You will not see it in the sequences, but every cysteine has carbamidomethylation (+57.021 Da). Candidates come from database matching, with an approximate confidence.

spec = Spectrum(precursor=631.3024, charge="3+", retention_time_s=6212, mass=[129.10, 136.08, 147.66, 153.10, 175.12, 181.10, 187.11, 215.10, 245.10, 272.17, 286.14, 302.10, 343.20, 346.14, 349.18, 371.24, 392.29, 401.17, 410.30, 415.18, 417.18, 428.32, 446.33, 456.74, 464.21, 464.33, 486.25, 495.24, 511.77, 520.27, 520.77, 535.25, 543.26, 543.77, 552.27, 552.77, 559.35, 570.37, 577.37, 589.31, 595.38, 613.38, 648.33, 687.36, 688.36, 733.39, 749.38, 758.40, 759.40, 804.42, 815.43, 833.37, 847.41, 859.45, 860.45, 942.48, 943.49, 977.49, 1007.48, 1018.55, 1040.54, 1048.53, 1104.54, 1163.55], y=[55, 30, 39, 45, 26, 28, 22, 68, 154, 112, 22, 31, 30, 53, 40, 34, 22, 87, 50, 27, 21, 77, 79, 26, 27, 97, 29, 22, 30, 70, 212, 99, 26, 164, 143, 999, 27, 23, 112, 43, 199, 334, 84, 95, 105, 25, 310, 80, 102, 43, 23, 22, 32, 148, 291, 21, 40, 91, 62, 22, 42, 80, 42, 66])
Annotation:
136.08  imm. Y
175.12  y1
272.17  y2
847.41  y8
Putative peptide: AGEVNM(ox)VINTPYGNSGPR [low, 60%]
Neutral mass: 1890.885 Da
Another precursor seems to contribute: VDADITIADSSR (2+), giving b2 215.10, b3 286.14, y3 349.18, b4 401.17, y4 464.21, y5 535.25, y6 648.33, y7 749.38, y9 977.49, y10 1048.53, y11 1163.55

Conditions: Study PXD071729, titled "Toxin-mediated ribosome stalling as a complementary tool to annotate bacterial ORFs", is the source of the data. Species sampled: Mycobacterium tuberculosis H37Rv. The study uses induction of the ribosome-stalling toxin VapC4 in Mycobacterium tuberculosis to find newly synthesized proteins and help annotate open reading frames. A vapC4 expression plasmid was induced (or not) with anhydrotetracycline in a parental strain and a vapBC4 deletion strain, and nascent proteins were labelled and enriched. The sample was digested using trypsin. Data acquired on Orbitrap Eclipse.